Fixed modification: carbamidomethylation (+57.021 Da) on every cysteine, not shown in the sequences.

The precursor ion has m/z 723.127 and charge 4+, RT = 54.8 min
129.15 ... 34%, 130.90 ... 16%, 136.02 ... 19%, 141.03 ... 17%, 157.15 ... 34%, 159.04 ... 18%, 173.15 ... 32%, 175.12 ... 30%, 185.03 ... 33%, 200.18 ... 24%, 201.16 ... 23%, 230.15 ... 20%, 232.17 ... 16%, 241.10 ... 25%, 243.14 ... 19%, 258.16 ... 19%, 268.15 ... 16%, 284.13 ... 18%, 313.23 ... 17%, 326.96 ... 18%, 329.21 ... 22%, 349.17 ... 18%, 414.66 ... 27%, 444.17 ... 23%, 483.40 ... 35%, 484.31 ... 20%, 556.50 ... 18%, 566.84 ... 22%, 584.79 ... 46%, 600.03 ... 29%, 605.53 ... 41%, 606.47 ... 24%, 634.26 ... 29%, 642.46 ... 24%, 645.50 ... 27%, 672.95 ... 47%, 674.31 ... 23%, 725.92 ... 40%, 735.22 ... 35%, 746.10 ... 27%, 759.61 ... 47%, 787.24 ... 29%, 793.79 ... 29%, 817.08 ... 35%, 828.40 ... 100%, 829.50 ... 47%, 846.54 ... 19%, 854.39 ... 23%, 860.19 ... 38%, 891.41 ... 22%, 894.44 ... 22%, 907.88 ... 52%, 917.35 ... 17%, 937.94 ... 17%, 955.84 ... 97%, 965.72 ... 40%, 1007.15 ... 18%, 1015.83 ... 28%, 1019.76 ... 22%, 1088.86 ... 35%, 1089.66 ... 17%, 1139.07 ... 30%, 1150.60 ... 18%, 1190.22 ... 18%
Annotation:
y1 +R	175.12
y7	828.40
y7^2	414.66
y8^2 +H	483.40
y10 +AN	1150.60
y13^2 +KLV	746.10
y16^2 +AHD	907.88
y16^3	605.53
y19^3 +FVD	725.92
y20^2 +T	1139.07
y20^3	759.61
y22^3 +AT	817.08
y23^3 +E	860.19
b2 +LA	185.03
b3 +Q	313.23
a2 or y1-18	157.15
y7+i	829.50
Rank 1: LAQEATTFVDAHDKLVANHPTLENVR
Probability correct: 90%
Mods: none; Formula: C126H201N37O41; Calculated monoisotopic mass: 2888.4781 Da; Intensity explained: 35%; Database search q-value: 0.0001; Residues the ladder does not order: L1-A2, A5-T6, F8-D10, A11-D13, K14-V16, A17-N18, P20-V25

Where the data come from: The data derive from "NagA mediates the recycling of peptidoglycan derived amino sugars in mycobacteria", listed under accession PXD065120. Biological source: Mycolicibacterium smegmatis. Recorded for this sample: material: whole cells; medium: Middlebrook 7H9; time: mid-exponential phase (OD600 0.8); genotype: nagA deletion mutant. Protein digestion was performed with trypsin. MS instrument: Orbitrap Fusion. Expect fragment mass errors of up to 0.5 m/z.